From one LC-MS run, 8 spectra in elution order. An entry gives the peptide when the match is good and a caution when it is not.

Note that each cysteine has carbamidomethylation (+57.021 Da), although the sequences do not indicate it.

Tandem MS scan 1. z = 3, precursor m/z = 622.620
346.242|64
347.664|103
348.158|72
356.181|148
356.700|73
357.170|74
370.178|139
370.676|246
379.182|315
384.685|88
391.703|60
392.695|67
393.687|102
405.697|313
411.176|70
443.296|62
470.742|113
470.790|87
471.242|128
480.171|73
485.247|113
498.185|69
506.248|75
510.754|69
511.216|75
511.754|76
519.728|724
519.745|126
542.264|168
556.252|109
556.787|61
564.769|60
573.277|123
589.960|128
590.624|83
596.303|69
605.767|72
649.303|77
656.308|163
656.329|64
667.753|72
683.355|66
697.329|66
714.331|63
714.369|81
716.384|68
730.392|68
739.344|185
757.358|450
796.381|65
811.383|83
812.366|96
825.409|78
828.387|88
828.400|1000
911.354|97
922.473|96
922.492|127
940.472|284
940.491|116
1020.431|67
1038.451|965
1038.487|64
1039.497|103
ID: RVNN[+0.9840]GNTAPEDS[+79.9663]SPAKK, 55%; else RVN[+0.9840]NGNTAPEDS[+79.9663]SPAKK, 10%
Precursor neutral mass: 1864.838 Da
Fragment annotation (top candidate): [(346.242, "y3 +AKK"), (443.296, "y4 +P"), (697.329, "y6 +S[+79.9663]S"), (812.366, "y7 +D"), (1038.451, "y9 +PE"), (519.728, "y9++"), (605.767, "y11++ +TA"), (485.247, "b4"), (542.264, "b5 +G"), (656.308, "b6 +N"), (757.358, "b7 +T"), (379.182, "b7++"), (828.400, "b8 +A"), (714.369, "y7-H3PO4"), (940.472, "y9-H3PO4"), (1020.431, "y9-H2O"), (470.742, "y9-H3PO4++"), (511.216, "y9-NH3++"), (556.787, "y11-H3PO4++"), (739.344, "b7-H2O"), (370.178, "b7-H2O++"), (370.676, "b7-NH3++"), (811.383, "b8-NH3"), (405.697, "b8-H2O++"), (589.960, "precursor-H3PO4+++"), (471.242, "y9-H3PO4++ isotope")]

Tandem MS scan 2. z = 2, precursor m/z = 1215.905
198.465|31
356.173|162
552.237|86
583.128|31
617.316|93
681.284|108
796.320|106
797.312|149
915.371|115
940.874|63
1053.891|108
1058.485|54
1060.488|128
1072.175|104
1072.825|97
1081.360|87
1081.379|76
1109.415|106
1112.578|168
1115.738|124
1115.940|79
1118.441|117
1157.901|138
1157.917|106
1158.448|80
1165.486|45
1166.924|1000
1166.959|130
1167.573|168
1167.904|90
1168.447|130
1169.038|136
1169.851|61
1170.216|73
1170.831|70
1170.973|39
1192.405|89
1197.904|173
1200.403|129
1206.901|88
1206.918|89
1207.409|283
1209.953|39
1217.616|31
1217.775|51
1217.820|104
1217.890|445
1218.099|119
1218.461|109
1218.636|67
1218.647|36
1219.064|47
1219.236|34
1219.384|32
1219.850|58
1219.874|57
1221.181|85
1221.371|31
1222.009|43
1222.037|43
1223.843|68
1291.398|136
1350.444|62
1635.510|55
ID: not identified
Precursor neutral mass: 2429.795 Da

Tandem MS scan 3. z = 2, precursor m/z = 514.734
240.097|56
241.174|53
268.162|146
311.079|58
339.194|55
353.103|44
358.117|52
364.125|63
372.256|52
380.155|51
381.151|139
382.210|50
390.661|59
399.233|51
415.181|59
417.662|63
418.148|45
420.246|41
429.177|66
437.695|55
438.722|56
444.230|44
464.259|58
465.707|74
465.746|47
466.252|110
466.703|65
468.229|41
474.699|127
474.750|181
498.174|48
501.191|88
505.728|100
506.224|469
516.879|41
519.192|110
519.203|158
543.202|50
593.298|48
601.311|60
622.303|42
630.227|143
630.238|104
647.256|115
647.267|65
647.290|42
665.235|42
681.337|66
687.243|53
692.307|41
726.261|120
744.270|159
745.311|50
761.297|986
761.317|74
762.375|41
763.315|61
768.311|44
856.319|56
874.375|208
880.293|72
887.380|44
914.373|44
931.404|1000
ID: PGINQTY[+79.9663]R, 99%
Molecular formula: C41H66N13O16P | Precursor neutral mass: 1027.453 Da | Order taken from the database: Y7-R8
Fragment annotation: [(418.148, "y2 +Y[+79.9663]R"), (519.192, "y3 +T"), (647.256, "y4 +Q"), (761.297, "y5 +N"), (381.151, "y5++"), (874.375, "y6 +I"), (437.695, "y6++"), (931.404, "y7 +G"), (268.162, "b3 +PGI"), (382.210, "b4 +N"), (501.191, "y3-H2O"), (630.227, "y4-NH3"), (744.270, "y5-NH3"), (429.177, "y6-NH3++"), (914.373, "y7-NH3"), (593.298, "b6-H2O"), (465.746, "precursor-H3PO4++"), (505.728, "precursor-H2O++"), (506.224, "precursor-NH3++")]

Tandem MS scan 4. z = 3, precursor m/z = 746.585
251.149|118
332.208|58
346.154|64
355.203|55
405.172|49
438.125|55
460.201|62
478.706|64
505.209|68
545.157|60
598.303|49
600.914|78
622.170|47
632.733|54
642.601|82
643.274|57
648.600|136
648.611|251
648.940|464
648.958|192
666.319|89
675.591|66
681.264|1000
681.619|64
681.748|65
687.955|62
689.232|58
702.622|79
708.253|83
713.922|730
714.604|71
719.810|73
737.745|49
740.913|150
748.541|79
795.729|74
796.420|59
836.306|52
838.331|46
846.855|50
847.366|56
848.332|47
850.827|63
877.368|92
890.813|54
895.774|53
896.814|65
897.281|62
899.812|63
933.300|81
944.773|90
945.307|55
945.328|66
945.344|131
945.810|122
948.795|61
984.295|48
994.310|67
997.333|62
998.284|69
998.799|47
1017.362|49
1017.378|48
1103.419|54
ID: HIVSNDS[+79.9663]S[+79.9663]DS[+79.9663]DDESHEPK, 35%; else HIVSNDS[+79.9663]S[+79.9663]DSDDES[+79.9663]HEPK, 10%; else HIVSNDS[+79.9663]SDS[+79.9663]DDES[+79.9663]HEPK, 5%
Precursor neutral mass: 2236.733 Da
Fragment annotation (top candidate): [(478.706, "y8++"), (944.773, "y15++"), (994.310, "y16++ +V"), (251.149, "b2 +HI"), (666.319, "b6"), (355.203, "y3-H2O"), (737.745, "y12-H3PO4++"), (895.774, "y15-H3PO4++"), (945.307, "y16-H3PO4++"), (332.208, "b3-H2O"), (1017.362, "b9-H3PO4"), (948.795, "b16-H3PO4++"), (997.333, "b17-H3PO4++"), (713.922, "precursor-H3PO4+++"), (740.913, "precursor-NH3+++"), (945.810, "y16-H3PO4++ isotope")]

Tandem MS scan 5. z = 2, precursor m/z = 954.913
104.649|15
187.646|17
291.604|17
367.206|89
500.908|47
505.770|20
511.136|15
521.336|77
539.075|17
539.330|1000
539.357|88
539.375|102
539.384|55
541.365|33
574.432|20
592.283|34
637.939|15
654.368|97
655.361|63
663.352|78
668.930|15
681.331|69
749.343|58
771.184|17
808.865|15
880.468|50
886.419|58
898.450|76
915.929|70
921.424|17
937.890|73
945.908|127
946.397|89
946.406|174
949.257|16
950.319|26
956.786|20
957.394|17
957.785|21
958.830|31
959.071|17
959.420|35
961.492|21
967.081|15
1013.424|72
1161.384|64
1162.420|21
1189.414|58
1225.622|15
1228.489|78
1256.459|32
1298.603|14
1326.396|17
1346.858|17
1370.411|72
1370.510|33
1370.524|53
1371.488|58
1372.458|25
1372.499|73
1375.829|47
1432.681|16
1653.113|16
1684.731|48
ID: no confident match
Precursor neutral mass: 1907.811 Da

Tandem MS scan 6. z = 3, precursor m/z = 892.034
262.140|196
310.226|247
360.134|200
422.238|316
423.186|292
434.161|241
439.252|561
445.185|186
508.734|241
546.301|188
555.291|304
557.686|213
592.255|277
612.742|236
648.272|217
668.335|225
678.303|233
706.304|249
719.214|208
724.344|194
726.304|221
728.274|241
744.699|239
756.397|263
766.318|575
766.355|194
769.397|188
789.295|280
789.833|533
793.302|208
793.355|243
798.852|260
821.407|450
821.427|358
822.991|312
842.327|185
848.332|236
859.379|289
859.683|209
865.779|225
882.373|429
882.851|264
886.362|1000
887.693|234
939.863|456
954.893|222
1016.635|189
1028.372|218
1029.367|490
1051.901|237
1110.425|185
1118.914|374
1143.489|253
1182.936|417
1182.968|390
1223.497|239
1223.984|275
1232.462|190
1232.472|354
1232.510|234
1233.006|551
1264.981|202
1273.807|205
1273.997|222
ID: PLVEDNEEESCY[+79.9663]ILHSSSNEDK, 55%; else PLVEDNEEES[+79.9663]CYILHSSSNEDK, 10%
Precursor neutral mass: 2673.080 Da
Fragment annotation (top candidate): [(262.140, "y2 +DK"), (592.255, "y5 +SNE"), (766.318, "y7 +SS"), (508.734, "y9++ +LH"), (1182.936, "y19++"), (1232.472, "y20++ +V"), (859.683, "y21+++ +L"), (439.252, "b4"), (954.893, "b15++"), (1051.901, "y17-H2O++"), (859.379, "precursor-H3PO4+++"), (886.362, "precursor-NH3+++")]

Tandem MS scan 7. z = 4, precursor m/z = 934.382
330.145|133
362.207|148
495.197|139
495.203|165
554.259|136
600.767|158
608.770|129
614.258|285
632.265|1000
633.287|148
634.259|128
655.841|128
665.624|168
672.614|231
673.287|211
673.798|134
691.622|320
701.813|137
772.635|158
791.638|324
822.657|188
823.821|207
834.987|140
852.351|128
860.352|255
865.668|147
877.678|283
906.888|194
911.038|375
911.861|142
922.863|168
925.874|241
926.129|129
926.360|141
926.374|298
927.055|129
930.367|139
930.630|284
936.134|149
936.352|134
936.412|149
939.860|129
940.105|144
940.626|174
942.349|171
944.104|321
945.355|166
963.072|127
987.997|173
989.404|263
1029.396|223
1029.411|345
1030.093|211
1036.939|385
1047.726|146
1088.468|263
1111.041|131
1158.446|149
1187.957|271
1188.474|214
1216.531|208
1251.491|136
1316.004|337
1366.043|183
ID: unknown
Precursor neutral mass: 3733.499 Da

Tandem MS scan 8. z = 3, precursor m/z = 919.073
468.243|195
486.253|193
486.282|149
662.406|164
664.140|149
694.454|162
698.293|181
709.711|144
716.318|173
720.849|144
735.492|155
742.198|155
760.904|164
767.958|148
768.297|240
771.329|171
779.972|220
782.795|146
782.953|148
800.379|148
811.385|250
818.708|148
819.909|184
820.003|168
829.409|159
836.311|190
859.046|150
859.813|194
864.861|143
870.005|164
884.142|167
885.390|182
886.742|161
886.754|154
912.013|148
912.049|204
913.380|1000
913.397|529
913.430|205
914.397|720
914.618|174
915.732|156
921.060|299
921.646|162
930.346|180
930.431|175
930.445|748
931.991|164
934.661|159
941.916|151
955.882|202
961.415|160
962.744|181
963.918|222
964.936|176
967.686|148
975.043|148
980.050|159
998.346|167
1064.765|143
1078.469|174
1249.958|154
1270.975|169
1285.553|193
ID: SVDALDDLTPPSTAESGSRSPT[+79.9663]SN[+0.9840]GGR, 40%
Precursor neutral mass: 2754.197 Da
Fragment annotation: [(864.861, "y17++"), (913.397, "y18++ +P"), (963.918, "y19++ +T"), (486.253, "b5"), (716.318, "b7 +DD"), (829.409, "b8 +L"), (930.445, "b9 +T"), (468.243, "b5-H2O"), (698.293, "b7-H2O"), (811.385, "b8-H2O")]

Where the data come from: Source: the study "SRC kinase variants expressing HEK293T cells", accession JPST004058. Sample from Homo sapiens. Sample details: strain: HEK293T; material: cell lysate; extract: TiO2 phosphopeptide enrichment. Peptides were generated by digestion with trypsin.